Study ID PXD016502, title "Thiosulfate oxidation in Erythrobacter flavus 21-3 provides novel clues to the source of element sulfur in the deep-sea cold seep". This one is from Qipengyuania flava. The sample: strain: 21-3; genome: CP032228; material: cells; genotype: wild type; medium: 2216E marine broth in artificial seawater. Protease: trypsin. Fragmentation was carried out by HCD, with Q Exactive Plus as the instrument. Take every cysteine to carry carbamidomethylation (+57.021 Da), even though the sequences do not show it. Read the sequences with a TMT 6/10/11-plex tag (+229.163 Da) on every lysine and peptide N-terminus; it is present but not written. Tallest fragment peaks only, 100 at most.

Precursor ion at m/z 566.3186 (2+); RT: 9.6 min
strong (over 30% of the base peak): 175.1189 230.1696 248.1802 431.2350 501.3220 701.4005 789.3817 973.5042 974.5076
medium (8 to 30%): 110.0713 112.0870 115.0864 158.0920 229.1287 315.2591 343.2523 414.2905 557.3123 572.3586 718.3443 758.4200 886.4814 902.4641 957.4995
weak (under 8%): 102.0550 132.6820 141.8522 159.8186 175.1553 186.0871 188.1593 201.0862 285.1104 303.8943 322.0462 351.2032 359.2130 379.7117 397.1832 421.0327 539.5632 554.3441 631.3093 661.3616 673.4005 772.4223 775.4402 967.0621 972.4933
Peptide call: LASAEGQAR
Confidence: confident, 99%
Other contenders: none
Modifications: only the fixed ones
Chemical formula: C44[13C]4H83N14[15N]O16
Intensity explained: 65%
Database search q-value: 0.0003
Protein match: N-acetylmuramoyl-L-alanine amidase (D0Y83_11535, A0A3T1CJ44)
Organism: Qipengyuania flava
Peak assignments: [(175.1189, "y1"), (431.2350, "y4"), (631.3093, "y6"), (718.3443, "y7"), (789.3817, "y8"), (343.2523, "b1"), (414.2905, "b2"), (501.3220, "b3"), (572.3586, "b4"), (701.4005, "b5"), (758.4200, "b6"), (886.4814, "b7"), (158.0920, "y1-17"), (229.1287, "y2-17"), (554.3441, "b4-18"), (315.2591, "a1"), (557.3123, "precursor-18^2"), (186.0871, "internal-GQ"), (201.0862, "internal-AE"), (102.0550, "imm E"), (112.0870, "imm R-17"), (230.1696, "tag ion")]